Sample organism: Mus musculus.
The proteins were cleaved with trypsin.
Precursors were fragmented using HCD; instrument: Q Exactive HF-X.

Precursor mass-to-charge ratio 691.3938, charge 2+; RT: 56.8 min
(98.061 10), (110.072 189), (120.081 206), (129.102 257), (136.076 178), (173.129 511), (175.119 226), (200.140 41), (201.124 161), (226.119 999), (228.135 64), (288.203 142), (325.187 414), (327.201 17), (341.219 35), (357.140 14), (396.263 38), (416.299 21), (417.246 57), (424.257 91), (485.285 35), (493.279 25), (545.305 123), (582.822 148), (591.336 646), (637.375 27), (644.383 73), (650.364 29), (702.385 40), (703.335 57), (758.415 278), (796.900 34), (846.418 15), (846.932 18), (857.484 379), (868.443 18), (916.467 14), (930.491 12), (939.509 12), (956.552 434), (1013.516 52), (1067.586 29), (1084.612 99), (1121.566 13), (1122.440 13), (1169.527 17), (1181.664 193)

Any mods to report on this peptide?
No, nothing to report.

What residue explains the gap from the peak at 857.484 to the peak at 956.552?
Spacing 99.068 -> valine (V), residue mass 99.068.

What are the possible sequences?
TVPQVVNVQELR (confidence 99%)

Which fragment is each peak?
175.119: y1 +R | 288.203: y2 +L | 417.246: y3 +E | 545.305: y4 +Q | 758.415: y6 +NV | 857.484: y7 +V | 956.552: y8 +V | 1084.612: y9 +Q | 1181.664: y10 +P | 591.336: y10++ | 201.124: b2 +TV | 1067.586: y9-NH3 | 582.822: y10-NH3++ | 173.129: a2 | 200.140: int QV-CO | 226.119: int PQ | 228.135: int QV | 325.187: int VPQ | 327.201: int QVV | 424.257: int VPQV

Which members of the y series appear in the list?
y1, y2, y3, y4, y6, y7, y8, y9 and y10.

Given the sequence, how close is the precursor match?
The expected m/z is 691.3935, making the error +0.4 ppm.

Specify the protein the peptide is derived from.
Nuclear pore complex protein Nup214 (Nup214, Q80U93), residues 1124 to 1135.